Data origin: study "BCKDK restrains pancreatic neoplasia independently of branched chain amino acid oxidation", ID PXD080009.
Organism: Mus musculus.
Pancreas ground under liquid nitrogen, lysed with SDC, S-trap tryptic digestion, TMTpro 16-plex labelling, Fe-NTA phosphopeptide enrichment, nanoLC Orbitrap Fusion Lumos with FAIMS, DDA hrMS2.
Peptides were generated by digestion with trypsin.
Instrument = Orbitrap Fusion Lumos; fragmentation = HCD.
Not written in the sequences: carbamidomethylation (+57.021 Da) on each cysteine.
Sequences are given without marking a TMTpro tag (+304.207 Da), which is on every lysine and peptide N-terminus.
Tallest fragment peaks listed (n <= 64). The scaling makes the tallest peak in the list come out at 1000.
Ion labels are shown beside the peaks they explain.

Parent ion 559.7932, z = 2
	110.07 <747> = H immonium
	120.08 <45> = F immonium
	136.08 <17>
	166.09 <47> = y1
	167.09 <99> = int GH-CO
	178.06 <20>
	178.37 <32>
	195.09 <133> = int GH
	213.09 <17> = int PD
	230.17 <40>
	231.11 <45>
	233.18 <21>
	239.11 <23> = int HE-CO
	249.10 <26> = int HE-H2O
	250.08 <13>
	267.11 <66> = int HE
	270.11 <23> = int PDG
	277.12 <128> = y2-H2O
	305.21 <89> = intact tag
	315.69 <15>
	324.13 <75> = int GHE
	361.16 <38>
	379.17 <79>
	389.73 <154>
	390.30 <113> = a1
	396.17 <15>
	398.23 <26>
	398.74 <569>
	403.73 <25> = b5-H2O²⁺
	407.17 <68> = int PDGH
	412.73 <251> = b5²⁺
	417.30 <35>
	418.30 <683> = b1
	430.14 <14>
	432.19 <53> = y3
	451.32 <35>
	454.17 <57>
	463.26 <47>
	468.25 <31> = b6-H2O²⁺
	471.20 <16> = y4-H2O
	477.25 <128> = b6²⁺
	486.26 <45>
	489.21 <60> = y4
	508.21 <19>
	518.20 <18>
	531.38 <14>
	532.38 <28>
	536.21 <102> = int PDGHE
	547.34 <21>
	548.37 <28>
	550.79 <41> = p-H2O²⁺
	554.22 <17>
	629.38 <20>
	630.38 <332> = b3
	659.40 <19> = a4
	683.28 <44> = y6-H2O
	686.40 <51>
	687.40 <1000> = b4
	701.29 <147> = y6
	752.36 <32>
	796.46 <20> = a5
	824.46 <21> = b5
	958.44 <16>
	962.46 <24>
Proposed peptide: LPDGHEF - 90%
Mods: only the fixed ones
Formula: C45[13C]7H76N10[15N]2O15
Calculated monoisotopic mass: 1117.5729 Da
Precursor error: -0.9 ppm
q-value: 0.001
From protein: Galectin-1 (Lgals1, P16045)
Residues: 101-107
Species: Mus musculus
Peptide ends: one end was not made by the enzyme
Residues the ladder does not order: P2-D3